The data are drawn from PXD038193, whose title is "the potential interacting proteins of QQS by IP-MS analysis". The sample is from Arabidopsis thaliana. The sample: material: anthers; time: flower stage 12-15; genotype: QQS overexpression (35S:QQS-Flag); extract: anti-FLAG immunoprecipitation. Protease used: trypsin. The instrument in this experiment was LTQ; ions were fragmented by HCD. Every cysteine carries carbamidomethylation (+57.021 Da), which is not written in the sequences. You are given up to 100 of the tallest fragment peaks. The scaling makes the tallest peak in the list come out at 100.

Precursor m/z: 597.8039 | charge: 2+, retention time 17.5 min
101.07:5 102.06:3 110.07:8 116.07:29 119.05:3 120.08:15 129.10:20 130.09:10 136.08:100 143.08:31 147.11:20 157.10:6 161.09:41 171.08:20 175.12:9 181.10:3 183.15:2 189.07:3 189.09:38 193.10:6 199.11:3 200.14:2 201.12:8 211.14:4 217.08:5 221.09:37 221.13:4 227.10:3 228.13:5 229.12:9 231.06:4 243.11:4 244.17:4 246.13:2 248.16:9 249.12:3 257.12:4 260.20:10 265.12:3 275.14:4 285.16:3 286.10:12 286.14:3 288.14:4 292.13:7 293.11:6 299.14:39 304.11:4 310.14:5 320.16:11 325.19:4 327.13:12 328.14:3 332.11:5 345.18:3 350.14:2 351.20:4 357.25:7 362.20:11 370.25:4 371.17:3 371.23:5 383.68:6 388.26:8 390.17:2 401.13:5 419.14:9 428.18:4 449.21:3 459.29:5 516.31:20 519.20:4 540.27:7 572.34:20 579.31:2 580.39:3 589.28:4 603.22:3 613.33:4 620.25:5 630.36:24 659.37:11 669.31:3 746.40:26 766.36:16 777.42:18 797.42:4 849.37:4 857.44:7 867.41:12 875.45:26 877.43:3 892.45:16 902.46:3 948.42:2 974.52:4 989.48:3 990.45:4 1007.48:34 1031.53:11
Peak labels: y1 +K (147.11) | y2 +T (248.16) | y3 +N (362.20) | y5 +PI (572.34) | y6 +S (659.37) | y7 +S (746.40) | y8 +E (875.45) | y9 +V (974.52) | y10 +G (1031.53) | b2 +YG (221.09) | b3 +V (320.16) | b4 +E (449.21) | y1-H2O (129.10) | y1-NH3 (130.09) | y3-NH3 (345.18) | y8-H2O (857.44) | a2 (193.10) | p-NH3 2+ (589.28) | int(ESS-H2O) (286.10) | int(GVE) (286.14) | int(ESS) (304.11) | int(PIN) (325.19) | imm. E (102.06) | imm. Y (136.08)
Candidate peptides:
#1 YGVESSPINTK | 0.99
Elemental formula: C52H83N13O19
Precursor error: +0.4 ppm
Share of listed intensity explained: 36%
Backbone bonds with an ion: 9 of 10
Measured neutral mass: 1193.593 Da
Residues whose order the peaks leave open: P7-I8